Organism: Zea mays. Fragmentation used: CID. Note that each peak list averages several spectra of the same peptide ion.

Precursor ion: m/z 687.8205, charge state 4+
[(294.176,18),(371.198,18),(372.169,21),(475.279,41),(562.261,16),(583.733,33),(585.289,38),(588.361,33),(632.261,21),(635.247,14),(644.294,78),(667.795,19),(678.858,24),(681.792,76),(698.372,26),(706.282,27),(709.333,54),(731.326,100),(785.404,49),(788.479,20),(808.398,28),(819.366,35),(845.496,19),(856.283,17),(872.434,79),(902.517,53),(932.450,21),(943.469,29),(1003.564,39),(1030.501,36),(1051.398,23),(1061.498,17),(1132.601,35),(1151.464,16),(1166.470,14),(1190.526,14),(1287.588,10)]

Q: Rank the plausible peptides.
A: PTLPTDC[+57.0215]EHDPVVPC[+57.0215]SASSLDVSHK [0.99]

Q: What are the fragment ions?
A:
294.176 → b3-H2O
371.198 → y3
583.733 → b10++
585.289 → y5
632.261 → b11++
644.294 → y12++
681.792 → b12++
698.372 → y6
731.326 → b13++
785.404 → y7
872.434 → y8
943.469 → y9
1030.501 → y10
1166.470 → b10
1190.526 → y11
1287.588 → y12

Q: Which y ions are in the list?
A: y3, y5, y6, y7, y8, y9, y10, y11 and y12.

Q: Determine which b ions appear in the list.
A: b10, b11, b12 and b13.

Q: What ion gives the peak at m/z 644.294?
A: The annotation at m/z 644.294 is y12++, which stands for the last 12 residues (PCSASSLDVSHK), charge 2+.

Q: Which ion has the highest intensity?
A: For m/z 731.326, the assignment is b13++: the first 13 residues (PTLPTDCEHDPVV), charge 2+.